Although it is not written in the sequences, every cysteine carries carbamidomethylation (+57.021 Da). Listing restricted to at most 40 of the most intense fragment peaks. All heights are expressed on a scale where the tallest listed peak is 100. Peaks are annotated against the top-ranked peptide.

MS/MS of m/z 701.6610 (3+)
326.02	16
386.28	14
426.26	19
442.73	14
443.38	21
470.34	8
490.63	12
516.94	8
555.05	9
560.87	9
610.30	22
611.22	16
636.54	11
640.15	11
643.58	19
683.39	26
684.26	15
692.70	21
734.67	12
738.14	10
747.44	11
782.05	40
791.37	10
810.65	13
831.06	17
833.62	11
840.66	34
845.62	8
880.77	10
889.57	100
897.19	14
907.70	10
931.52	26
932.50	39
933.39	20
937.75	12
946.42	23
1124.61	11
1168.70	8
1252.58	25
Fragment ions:
y4: 386.28
y5 +G: 443.38
y6 +S[+79.9663]: 610.30
y10++: 555.05
y13++ +DED: 734.67
y15++ +GG: 791.37
y17++ +PV: 889.57
b7: 636.54
b11: 1124.61
b12 +Q: 1252.58
b13++ +L: 683.39
b14++ +Q: 747.44
b15++ +S[+79.9663]: 831.06
y18-H3PO4++: 897.19
b15-H3PO4++: 782.05
b16-H3PO4++: 810.65
y5-NH3 or y8++: 426.26
y17-H3PO4++ or y16++: 840.66
Matches:
1) VILPVGGDEDEQLQS[+79.9663]GPGGR: firm
Molecular formula: C85H140N25O35P
Precursor mass error: -3.3 ppm
Neutral mass: 2101.961 Da

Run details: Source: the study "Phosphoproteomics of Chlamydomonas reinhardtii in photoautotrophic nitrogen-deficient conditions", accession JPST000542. The study asks which phosphorylation events depend on the kinase TAR1 in Chlamydomonas reinhardtii under photoautotrophic nitrogen-deficient conditions with air containing 5% CO2. Wild type, the tar1-1 mutant and a third line (C1, probably a complemented line) were sampled at 0, 0.5 and 6 h, with four replicates each, for phosphoproteomics. Digestion: trypsin. The mass spectrometer was LTQ Orbitrap. Fragment m/z values are accurate only to about 0.5.